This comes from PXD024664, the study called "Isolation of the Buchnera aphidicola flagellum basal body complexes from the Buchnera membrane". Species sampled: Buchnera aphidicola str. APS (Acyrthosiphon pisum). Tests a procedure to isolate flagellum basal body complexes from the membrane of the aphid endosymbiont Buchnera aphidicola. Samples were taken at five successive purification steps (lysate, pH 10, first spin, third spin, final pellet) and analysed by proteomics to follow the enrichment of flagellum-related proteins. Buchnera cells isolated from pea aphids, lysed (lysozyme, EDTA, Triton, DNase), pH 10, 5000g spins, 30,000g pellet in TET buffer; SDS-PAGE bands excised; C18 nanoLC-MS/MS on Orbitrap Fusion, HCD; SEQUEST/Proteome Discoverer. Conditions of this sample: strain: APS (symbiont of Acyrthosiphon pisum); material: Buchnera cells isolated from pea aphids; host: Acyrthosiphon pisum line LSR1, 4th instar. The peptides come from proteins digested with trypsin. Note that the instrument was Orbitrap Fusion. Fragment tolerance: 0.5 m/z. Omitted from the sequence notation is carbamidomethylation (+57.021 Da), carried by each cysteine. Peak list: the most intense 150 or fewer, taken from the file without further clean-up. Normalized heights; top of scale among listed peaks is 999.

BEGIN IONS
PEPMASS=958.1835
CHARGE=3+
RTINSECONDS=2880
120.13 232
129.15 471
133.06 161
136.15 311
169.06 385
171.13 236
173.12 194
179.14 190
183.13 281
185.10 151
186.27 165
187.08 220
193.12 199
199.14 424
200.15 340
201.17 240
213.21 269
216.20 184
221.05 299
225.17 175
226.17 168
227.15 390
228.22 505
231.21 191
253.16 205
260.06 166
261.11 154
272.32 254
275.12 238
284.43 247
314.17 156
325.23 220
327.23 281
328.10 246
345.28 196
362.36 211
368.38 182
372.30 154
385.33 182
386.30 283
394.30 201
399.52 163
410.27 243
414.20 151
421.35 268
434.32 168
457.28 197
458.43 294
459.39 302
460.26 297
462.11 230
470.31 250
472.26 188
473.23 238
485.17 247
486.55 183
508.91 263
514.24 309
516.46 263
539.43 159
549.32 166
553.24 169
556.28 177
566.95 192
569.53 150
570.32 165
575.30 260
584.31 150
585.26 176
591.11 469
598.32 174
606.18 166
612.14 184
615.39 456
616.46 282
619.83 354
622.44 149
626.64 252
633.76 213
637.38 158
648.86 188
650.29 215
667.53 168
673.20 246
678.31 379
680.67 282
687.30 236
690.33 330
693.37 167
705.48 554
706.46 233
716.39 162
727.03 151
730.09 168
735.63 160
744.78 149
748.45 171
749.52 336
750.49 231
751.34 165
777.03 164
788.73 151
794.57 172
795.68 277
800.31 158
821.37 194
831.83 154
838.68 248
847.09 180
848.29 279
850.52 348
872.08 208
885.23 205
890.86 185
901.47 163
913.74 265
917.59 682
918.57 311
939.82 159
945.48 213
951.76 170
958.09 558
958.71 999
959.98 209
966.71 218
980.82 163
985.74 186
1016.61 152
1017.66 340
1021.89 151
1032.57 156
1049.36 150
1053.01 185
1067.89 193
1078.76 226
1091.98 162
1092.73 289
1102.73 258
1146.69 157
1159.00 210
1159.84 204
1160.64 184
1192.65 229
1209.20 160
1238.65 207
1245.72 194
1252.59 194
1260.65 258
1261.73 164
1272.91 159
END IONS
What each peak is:
- imm F, 120.13
- y2, 275.12
- y3-NH3, 345.28
- y3, 362.36
- b7^2, 394.30
- b4, 472.26
- b6, 690.33
- b13^2, 693.37
- y6, 705.48
- y6 isotope, 706.46
- y13^2, 744.78
- y8, 917.59
- y8 isotope, 918.57
- y9, 1016.61
- y11, 1260.65
- y11 isotope, 1261.73
- b12, 1272.91
Top candidate: KTEIFAPLSGDIINIEDVPDPVFSKK [high, 99%]
Chemical formula: C132H210N30O41
Calculated monoisotopic mass: 2871.5270 Da
Mass error: +0.6 ppm
Explained intensity: 13%
Bonds covered: 11 of 25
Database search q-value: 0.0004
Protein match: PTS system glucose-specific EIIA component (crr, Q9WXI7)
Residues: 12-37
Observed mass: 2871.529 Da